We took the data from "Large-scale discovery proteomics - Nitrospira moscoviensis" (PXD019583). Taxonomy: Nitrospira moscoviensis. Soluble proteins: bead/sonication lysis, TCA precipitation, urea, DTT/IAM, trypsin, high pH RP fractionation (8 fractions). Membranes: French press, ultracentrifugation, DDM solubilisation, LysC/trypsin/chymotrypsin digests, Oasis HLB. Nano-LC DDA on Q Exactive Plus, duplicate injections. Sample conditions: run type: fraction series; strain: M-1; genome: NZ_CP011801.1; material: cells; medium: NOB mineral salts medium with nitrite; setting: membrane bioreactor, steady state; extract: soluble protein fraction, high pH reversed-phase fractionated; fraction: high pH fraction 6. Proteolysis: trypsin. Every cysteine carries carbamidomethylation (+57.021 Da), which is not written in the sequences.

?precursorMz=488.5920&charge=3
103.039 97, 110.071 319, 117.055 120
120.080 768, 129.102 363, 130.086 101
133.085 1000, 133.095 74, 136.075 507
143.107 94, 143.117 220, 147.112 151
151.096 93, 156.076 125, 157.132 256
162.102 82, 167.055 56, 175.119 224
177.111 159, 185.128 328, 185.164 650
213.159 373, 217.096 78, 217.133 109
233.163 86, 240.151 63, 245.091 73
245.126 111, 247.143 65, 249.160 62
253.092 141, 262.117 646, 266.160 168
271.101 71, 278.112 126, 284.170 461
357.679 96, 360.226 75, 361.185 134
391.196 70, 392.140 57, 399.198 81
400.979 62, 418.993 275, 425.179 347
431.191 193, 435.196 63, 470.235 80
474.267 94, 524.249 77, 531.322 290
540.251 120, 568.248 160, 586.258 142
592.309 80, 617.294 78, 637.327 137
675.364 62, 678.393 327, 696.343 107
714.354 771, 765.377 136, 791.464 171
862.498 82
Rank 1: IVFNYIPFADHK (confidence 99%)
Modified residues: none
Formula: C72H102N16O17
Calculated mass: 1462.7609 Da
Explained intensity: 50%
Protein match: Squalene--hopene cyclase (shc, A0A0K2G895)
Residues: 500-511
Organism: Nitrospira moscoviensis
Precursor neutral mass: 1462.754 Da
Residues the ladder does not order: I1-V2
Peak labels: y1 +K = 147.112; y2 +H = 284.170; y3 +D = 399.198; y4 +A = 470.235; y5 +F = 617.294; y6 +P = 714.354; y6++ = 357.679; b2 +IV = 213.159; b3 +F = 360.226; b4 +N = 474.267; b5 +Y = 637.327; y1-H2O = 129.102; y1-NH3 = 130.086; y2-H2O = 266.160; y6-H2O = 696.343; a2 = 185.164; internal VFN = 361.185; internal NYI = 391.196; internal FNY = 425.179; internal PFAD = 431.191; internal VFNY = 524.249; internal PFADH = 568.248; immonium H = 110.071; immonium F = 120.080; immonium Y = 136.075